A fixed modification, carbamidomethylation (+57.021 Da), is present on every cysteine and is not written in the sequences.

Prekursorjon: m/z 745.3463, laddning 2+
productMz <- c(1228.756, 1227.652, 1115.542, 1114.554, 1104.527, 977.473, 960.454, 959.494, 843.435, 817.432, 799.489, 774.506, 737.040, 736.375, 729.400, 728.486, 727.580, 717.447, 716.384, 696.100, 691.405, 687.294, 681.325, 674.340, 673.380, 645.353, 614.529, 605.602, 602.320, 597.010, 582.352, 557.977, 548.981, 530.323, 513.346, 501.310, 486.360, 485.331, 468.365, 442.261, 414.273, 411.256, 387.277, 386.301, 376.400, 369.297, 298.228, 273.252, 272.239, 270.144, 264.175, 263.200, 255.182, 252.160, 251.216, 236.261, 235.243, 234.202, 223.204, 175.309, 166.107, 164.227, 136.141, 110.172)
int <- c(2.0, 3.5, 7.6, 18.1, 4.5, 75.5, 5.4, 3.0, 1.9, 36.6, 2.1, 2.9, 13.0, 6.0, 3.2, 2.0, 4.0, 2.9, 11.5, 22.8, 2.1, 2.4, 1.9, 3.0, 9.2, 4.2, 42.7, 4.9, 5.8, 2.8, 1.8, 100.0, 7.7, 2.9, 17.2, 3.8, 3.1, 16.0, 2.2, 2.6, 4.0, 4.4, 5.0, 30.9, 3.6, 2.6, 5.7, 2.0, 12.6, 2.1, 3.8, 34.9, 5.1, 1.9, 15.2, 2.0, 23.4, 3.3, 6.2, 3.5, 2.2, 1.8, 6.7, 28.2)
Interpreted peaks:
y11-NH3^2	687.294
Candidates:
* VYLHCTNTDNPR (0.60)

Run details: Sample details: run type: standard. Method used for fragmentation: HCD. Origin: chemical peptide synthesis.